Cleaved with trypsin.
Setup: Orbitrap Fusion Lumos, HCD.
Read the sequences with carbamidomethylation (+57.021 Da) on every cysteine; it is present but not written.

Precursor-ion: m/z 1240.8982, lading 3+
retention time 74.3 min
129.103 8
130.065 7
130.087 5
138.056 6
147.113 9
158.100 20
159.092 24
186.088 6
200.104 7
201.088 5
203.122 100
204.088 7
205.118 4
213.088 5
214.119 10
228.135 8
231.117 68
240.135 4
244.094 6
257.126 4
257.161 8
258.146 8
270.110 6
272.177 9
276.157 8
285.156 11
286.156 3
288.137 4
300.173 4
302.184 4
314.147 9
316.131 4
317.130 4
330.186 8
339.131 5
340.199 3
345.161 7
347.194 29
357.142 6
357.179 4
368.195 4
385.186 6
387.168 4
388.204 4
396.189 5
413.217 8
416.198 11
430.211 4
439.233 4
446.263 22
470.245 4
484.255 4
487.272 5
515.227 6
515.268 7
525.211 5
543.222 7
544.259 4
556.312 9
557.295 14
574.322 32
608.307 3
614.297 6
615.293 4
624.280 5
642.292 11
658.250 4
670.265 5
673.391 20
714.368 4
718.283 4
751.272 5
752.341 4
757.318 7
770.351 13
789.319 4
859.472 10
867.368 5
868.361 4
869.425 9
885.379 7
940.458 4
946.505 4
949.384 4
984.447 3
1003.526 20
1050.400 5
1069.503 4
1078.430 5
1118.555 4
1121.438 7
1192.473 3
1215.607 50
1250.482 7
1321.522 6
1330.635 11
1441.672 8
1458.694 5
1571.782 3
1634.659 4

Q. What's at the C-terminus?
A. Lysine [K].

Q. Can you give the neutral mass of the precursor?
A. 3719.673 Da, the result of (m/z minus 1.00728) times 3.

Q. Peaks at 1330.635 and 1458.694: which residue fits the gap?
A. Peak-to-peak difference 128.059; matches glutamine (Q), residue mass 128.059.

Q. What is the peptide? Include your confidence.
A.
1. MVVGGAQAGDSGTYHCTAAEWIQDPDGSWVQVAEK, probability 99%

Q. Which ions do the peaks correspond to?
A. 129.10 y1-H2O; 130.09 y1-NH3; 147.11 y1; 159.09 imm(W); 186.09 internal GGA; 200.10 internal AQ; 201.09 internal AE; 203.12 a2; 213.09 internal DP; 214.12 internal VGG; 228.14 internal VQ; 231.12 b2; 244.09 internal QD; 257.13 internal GAQ; 258.15 y2-H2O; 270.11 internal PDG; 272.18 internal WI-CO; 276.16 y2; 285.16 internal VGGA; 286.16 internal WV; 288.14 internal EW-CO; 300.17 internal WI; 314.15 internal GGAQ; 316.13 internal EW; 330.19 b3; 347.19 y3; 357.14 internal PDGS; 357.18 internal IQD; 387.17 internal AEW; 430.21 internal GSWV; 446.26 y4; 487.27 a6; 515.27 b6; 543.22 internal PDGSW; 556.31 y5-H2O; 557.30 y5-NH3; 574.32 y5; 608.31 y11²⁺; 642.29 internal PDGSWV; 673.39 y6; 714.37 b8; 859.47 y7; 946.51 y8; 1003.53 y9; 1118.56 y10; 1215.61 y11; 1330.64 y12; 1441.67 y13-NH3; 1458.69 y13; 1571.78 y14

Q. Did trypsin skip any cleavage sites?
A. No missed cleavages.

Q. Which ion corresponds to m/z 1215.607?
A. Peak at m/z 1215.607, assigned y11: the last 11 residues (PDGSWVQVAEK), charge 1+.

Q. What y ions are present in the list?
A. y1, y2, y3, y4, y5, y6, y7, y8, y9, y10, y11, y12, y13 and y14.